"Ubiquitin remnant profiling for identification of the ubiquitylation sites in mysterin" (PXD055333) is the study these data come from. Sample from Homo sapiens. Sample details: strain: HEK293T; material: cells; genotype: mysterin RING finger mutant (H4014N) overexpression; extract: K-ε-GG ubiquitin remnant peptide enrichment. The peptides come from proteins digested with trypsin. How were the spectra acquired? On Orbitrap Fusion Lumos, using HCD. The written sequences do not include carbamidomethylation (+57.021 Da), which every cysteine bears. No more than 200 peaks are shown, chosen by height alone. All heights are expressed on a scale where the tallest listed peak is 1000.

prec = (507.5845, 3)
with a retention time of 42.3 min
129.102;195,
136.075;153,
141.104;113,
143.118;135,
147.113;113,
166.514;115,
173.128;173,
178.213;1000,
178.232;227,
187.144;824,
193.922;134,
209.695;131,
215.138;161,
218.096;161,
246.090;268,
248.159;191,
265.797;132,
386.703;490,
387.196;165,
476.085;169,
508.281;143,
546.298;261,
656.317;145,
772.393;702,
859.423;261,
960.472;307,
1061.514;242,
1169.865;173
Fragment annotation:
546.298: y3
772.393: y5
386.703: y5++
859.423: y6
960.472: y7
1061.514: y8
215.138: b2
187.144: a2
218.096: int(NM-CO)
246.090: int(NM)
Peptide candidates:
  TLNMTTSPEEK[+114.0429]R (99%)
Chemical formula: C61H105N19O24S
Monoisotopic mass: 1519.7301 Da
Share of listed intensity explained: 50%
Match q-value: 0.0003
Protein: GMP synthase [glutamine-hydrolyzing] (GMPS, P49915)
Protein positions: 326-337
Observed mass: 1519.732 Da
Order not fixed by the main ion series: T1-L2, N3-M4, P8-E9, E10-R12